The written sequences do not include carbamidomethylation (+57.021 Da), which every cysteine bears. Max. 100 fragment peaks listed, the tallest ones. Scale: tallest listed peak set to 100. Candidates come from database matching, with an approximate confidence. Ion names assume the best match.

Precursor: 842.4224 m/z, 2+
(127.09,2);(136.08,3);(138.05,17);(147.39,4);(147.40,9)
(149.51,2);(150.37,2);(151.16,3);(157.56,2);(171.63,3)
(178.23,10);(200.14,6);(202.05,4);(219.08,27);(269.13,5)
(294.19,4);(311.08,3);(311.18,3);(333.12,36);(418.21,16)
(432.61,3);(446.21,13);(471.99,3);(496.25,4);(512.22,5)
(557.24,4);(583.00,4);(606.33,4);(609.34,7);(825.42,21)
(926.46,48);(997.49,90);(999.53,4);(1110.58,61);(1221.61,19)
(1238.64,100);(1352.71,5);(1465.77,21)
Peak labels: 219.08 = b2; 269.13 = b3-CH4SO; 333.12 = b3; 418.21 = a4; 446.21 = b4; 496.25 = y4; 557.24 = b5-NH3; 609.34 = y5; 825.42 = y7; 926.46 = y8; 997.49 = y9; 1110.58 = y10; 1221.61 = y11-NH3; 1238.64 = y11; 1465.77 = y13
Leading candidate: AM[+15.9949]NIQLATSEISSFR
Confidence: near certain
Modified residues: oxidation on M2 | Calculated mass: 1682.8298 Da | Share of listed intensity explained: 82% | Backbone bonds with an ion: 9 of 14 | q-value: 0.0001 | Species: Trichoplusia ni | Measured neutral mass: 1682.830 Da | Residues the ladder does not order: A1-M2, S9-E10, S12-R15

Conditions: Organisms in this study: Spodoptera frugiperda and Trichoplusia ni. Recorded for this sample: strain: High Five; material: cells; extract: tryptic peptides, high pH reversed-phase prefractionated; method: MaxQuant Andromeda peak list, HCD FTMS. Enzymatic digestion was performed using trypsin. Note that fragments of known charge are reported as if singly charged.